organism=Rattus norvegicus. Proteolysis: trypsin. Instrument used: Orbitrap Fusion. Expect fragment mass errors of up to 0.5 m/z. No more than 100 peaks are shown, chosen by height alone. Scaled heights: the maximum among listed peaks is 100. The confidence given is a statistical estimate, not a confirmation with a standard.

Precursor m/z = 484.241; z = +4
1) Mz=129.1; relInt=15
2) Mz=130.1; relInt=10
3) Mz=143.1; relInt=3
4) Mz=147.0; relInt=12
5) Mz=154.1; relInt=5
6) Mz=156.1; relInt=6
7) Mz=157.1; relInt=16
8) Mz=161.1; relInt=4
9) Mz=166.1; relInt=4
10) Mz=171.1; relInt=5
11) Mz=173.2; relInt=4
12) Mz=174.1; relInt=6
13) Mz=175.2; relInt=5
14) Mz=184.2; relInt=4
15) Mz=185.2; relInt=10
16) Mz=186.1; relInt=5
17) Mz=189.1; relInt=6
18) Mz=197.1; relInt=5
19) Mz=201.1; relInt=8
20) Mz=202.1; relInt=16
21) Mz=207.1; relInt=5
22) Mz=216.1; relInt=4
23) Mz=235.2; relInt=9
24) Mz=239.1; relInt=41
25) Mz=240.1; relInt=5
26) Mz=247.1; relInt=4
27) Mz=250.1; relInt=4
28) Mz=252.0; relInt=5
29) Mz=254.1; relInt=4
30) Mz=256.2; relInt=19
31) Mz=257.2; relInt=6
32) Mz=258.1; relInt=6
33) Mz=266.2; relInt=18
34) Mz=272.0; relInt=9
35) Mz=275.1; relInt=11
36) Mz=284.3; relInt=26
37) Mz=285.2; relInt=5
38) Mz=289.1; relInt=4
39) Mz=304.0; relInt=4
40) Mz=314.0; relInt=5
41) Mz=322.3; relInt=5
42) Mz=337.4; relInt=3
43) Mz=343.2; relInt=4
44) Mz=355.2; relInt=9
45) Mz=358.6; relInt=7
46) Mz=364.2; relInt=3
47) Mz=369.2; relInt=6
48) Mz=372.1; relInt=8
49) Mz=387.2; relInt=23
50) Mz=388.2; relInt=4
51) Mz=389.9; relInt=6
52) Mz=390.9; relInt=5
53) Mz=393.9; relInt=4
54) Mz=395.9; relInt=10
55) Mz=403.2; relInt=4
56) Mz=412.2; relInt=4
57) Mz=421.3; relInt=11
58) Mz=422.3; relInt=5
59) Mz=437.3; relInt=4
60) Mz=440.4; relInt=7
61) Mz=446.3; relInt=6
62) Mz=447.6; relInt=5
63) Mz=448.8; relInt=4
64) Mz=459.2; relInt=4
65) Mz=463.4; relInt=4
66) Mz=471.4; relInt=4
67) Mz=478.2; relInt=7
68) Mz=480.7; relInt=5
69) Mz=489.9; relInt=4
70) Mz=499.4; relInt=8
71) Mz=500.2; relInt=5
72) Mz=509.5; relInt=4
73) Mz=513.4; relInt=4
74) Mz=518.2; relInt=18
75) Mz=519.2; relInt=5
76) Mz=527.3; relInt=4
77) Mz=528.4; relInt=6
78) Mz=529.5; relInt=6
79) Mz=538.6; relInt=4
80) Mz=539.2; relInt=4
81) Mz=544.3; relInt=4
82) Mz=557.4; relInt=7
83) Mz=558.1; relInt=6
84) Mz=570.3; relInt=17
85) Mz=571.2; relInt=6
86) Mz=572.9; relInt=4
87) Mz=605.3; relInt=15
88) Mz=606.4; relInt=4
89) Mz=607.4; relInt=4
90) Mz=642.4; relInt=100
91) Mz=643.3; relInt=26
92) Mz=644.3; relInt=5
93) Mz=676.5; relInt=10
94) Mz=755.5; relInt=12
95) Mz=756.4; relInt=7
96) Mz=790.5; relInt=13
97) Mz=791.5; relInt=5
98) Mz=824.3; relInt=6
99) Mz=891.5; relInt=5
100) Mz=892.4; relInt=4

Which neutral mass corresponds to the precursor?
1932.935 Da, which is the difference m/z − 1.00728 multiplied by 4.

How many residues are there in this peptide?
The peptide is 18 residues long.

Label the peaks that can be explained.
147.0 is y1, 239.1 is b2-NH3, 256.2 is b2, 266.2 is y2-H2O, 284.3 is y2, 395.9 is y7++, 421.3 is y3, 440.4 is b4, 518.2 is y4, 519.2 is y4 M+1, 527.3 is b5, 605.3 is y5, 606.4 is y5 M+1, 642.4 is b6, 643.3 is b6 M+1, 755.5 is b7, 756.4 is b7 M+1, 790.5 is y7, 891.5 is y8

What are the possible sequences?
VRPSSDLSNSTGQSPHHK (prob. 0.99)

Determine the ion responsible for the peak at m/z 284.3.
mz=284.3; ion=y2; description=the last 2 residues (HK), charge 1+

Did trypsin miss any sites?
No, none.

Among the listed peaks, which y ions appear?
y1, y2, y3, y4, y5, y7 and y8.

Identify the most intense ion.
m/z 642.4: b6, the first 6 residues (VRPSSD), charge 1+.